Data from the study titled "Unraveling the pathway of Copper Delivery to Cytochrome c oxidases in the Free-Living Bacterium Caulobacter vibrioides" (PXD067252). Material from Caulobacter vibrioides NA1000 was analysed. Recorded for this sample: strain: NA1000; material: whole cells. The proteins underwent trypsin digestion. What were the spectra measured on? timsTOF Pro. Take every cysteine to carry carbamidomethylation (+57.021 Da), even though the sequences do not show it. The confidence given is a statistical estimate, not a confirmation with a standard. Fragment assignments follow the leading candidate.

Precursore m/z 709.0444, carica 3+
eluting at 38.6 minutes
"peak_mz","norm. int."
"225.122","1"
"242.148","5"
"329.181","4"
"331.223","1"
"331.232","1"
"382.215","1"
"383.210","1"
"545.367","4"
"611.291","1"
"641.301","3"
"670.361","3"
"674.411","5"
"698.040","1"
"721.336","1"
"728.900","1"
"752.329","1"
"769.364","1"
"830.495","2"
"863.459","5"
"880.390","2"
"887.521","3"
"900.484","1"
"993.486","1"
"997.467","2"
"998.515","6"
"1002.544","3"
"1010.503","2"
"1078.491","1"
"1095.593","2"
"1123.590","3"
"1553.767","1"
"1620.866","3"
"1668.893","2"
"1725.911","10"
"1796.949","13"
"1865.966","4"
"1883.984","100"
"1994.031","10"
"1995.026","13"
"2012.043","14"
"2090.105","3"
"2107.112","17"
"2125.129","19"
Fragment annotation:
225.122  b_2-NH3
242.148  b_2
329.181  b_3
331.232  y_3
382.215  b_4-H2O
545.367  y_5
611.291  b_12-NH3++
670.361  b_7
674.411  y_6
830.495  y_8
863.459  y_17++
887.521  y_9
993.486  b_10-NH3
1002.544  y_10
1010.503  b_10
1095.593  a_11
1123.590  b_11
1668.893  y_16
1725.911  y_17
1796.949  y_18
1865.966  y_19-H2O
1883.984  y_19
1994.031  y_20-H2O
1995.026  y_20-NH3
2012.043  y_20
2125.129  precursor
Ranked matches:
#1 IQSAGGRPDQLDGGVETLLAK | 99%
Molecular formula: C90H153N27O32; Calculated monoisotopic mass: 2124.1175 Da; Precursor error: -2.9 ppm; Backbone bonds with an ion: 13 of 20; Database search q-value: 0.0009; Species: Caulobacter vibrioides; Neutral mass: 2124.111 Da; Peptide ends: one end was not made by the enzyme; Order not shown by the fragments: G6-R7, P8-Q10, G14-V15, T17-L18, L19-K21